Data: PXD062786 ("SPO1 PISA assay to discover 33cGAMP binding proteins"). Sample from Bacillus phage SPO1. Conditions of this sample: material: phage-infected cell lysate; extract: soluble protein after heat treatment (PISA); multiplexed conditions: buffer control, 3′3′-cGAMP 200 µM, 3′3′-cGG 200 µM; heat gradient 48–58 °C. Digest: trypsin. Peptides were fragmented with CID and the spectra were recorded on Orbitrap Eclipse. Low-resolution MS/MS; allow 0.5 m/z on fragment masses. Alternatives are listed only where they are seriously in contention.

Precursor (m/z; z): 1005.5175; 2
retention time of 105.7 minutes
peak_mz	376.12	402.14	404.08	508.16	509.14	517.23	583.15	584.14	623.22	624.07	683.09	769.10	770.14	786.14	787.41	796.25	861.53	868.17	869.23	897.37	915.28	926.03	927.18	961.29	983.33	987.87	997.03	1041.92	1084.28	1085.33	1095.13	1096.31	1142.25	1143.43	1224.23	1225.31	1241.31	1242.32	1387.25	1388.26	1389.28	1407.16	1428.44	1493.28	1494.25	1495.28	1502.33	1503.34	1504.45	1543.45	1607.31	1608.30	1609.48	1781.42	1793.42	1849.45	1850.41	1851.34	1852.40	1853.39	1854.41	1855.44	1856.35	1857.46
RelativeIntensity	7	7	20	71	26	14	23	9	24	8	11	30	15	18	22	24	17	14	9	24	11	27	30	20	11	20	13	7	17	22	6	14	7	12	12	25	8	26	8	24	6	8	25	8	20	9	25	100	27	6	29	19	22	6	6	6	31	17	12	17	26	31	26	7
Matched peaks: 508.16 y(2); 509.14 y(2) M+1; 583.15 b(2); 584.14 b(2) M+1; 623.22 y(3); 624.07 y(3) M+1; 769.10 b(4); 770.14 b(4) M+1; 786.14 y(4); 868.17 b(5); 869.23 b(5) M+1; 897.37 y(5)-18; 915.28 y(5)
First choice: [TMTpro]-YDADVNLEYN[Deamidated]GK[TMTpro]
Estimated confidence: 99%
Other candidates: none close
Modifications: a TMTpro tag on the N-terminus, deamidation on N10 and a TMTpro tag on K12; Error: -1.7 ppm; Explained intensity: 23%; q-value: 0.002; Neutral mass: 2009.020 Da; Residues whose order the peaks leave open: Y1-D2, A3-D4, N6-L7, G11-K12